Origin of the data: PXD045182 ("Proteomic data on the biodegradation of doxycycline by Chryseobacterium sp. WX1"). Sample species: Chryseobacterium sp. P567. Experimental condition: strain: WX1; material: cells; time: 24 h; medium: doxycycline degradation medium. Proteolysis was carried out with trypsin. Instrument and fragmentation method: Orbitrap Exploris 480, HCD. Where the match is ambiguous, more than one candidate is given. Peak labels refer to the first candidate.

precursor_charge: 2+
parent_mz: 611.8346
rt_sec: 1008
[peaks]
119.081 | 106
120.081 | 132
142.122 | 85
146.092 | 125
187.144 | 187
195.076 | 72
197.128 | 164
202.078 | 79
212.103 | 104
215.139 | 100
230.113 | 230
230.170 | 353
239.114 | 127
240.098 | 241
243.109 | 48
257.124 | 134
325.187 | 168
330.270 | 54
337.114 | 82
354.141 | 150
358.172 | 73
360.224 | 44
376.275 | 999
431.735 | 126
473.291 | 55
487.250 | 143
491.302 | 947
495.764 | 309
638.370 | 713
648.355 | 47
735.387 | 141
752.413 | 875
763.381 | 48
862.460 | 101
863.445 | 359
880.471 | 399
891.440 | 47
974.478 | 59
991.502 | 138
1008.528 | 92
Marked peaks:
ion	m/z
y1	376.275
y2	491.302
y3	638.370
y4	752.413
y5	880.471
y6	1008.528
b2	215.139
y2-H2O	473.291
y4-NH3	735.387
y5-H2O	862.460
y5-NH3	863.445
y5-H2O 2+	431.735
y6-NH3	991.502
y6-H2O 2+	495.764
b2-H2O	197.128
b3-H2O	325.187
a2	187.144
internal TQ-H2O	212.103
internal TQ	230.113
internal QN	243.109
internal QQ	257.124
internal TQQ	358.172
immonium F	120.081
intact tag	230.170
Candidate peptides:
- ITQQNFDK[TMT6plex]: very strong
Elemental formula: C51[13C]4H88N13[15N]O17
Calculated monoisotopic mass: 1221.6556 Da
Mass error: -0.8 ppm
Share of listed intensity explained: 82%
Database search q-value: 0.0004
Protein: Malate synthase (aceB, A0A411DK20)
Observed mass: 1221.655 Da
Stretches of unproven order: I1-T2